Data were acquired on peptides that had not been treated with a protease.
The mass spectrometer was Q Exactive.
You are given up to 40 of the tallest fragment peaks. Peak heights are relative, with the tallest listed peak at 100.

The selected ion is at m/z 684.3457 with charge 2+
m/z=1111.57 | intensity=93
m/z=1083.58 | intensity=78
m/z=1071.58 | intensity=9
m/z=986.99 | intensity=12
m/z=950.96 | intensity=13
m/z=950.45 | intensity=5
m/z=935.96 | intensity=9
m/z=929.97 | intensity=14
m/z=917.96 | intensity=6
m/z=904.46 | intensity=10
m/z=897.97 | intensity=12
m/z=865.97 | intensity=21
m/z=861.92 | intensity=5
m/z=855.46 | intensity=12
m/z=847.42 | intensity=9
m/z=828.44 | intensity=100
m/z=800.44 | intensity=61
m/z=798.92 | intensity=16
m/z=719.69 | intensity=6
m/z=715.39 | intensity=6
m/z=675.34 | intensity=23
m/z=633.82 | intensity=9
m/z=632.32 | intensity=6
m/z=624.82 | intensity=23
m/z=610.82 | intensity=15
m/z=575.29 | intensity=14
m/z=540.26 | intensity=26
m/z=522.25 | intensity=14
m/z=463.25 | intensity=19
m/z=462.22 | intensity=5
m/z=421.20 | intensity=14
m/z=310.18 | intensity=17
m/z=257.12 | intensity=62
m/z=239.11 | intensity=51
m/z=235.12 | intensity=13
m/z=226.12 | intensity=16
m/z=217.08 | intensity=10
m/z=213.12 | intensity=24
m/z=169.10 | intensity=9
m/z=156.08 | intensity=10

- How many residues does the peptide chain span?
  The peptide has 12 residues.

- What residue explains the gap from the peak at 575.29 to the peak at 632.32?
  They sit 57.03 apart, and that matches glycine (G) (residue mass 57.02).

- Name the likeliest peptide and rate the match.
  GPTYRGPVPWHT
Confidence: very strong

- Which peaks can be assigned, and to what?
  239.11 [y2-H2O+], 257.12 [y2+], 421.20 [int. PWH], 463.25 [b9++], 522.25 [y4-H2O+], 540.26 [y4+], 575.29 [b5+], 624.82 [b11++], 632.32 [b6+], 675.34 [p-H2O++], 800.44 [a8+], 828.44 [b8+], 1083.58 [a10+], 1111.57 [b10+]